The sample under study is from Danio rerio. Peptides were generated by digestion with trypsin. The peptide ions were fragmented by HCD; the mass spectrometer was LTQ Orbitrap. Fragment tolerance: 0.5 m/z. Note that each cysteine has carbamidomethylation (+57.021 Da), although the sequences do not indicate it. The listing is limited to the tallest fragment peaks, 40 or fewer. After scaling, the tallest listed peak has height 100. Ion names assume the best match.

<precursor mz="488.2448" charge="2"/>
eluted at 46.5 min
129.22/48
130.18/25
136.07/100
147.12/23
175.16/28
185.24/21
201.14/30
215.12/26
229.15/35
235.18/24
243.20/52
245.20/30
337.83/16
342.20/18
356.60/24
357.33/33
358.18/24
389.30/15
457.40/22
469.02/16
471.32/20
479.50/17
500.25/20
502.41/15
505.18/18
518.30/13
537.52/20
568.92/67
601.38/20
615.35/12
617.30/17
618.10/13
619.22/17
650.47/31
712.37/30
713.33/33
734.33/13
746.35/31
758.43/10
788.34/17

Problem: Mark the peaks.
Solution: 147.12: y1 +K, 357.33: y3 +LP, 471.32: y4 +N, 229.15: b2 +EV, 358.18: b3 +E, 505.18: b4 +M(+15.99), 619.22: b5 +N, 129.22: y1-H2O, 201.14: a2, 479.50: parent-H2O++

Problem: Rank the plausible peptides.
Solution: EVEM(+15.99)NLPK
Confidence in the match: 98%
Runners-up: nothing close

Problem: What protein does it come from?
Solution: Neuroblast differentiation-associated protein AHNAK (si:ch211-125o16.4, A0A8M2B557), residues 416 to 423.

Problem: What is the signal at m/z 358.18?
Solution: m/z 358.18, ion b3, the first 3 residues (EVE), charge 1+.

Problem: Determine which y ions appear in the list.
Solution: y1, y3 and y4.

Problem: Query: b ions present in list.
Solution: b2, b3, b4 and b5.